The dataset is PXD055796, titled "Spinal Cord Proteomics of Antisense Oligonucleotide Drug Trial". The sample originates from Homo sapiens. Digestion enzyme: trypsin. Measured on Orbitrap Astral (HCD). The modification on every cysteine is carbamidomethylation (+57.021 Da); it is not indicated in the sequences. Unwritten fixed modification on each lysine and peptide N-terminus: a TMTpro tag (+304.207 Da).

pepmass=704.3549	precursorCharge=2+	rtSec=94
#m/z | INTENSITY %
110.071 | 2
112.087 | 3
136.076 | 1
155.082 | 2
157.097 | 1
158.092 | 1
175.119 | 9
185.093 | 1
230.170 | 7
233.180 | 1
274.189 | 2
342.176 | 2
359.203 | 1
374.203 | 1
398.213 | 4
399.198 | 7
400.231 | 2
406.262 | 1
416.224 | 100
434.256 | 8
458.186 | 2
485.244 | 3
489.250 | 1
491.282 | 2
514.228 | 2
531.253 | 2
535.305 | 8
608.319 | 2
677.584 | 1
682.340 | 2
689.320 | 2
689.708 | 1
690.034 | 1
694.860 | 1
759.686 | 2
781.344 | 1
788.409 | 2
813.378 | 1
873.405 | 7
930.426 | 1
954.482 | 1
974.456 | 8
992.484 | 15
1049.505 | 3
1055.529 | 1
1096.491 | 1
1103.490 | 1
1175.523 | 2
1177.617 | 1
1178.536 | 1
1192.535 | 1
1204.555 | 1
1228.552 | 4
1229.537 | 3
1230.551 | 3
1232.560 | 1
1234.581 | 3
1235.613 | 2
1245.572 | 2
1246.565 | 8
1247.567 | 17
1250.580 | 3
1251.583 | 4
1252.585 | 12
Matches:
- ETPSSAN(+0.98)GPSR, 0.99
Modifications: deamidation on N7
Elemental formula: C51[13C]7H95N15[15N]2O23
Monoisotopic mass: 1406.6962 Da
Mass error: -0.7 ppm
Cleavages seen: 7 of 10
Protein's organism: Homo sapiens
Neutral mass: 1406.695 Da
Order not fixed by the main ion series: P3-S4, S5-A6, P9-S10
Marked peaks: 112.087 is imm R-NH3 | 155.082 is internal GP | 157.097 is internal PS-CO | 158.092 is y(1)-NH3 | 175.119 is y(1) | 185.093 is internal PS | 342.176 is y(3)-NH3 | 359.203 is y(3) | 398.213 is y(4)-H2O | 399.198 is y(4)-NH3 | 406.262 is a(1) | 416.224 is y(4) | 434.256 is b(1) | 458.186 is internal PSSAN(+0.98) | 514.228 is y(5)-NH3 | 531.253 is y(5) | 535.305 is b(2) | 689.320 is y(7) | 788.409 is b(5)-H2O | 873.405 is y(9) | 974.456 is y(10) | 992.484 is b(7) | 1049.505 is b(8)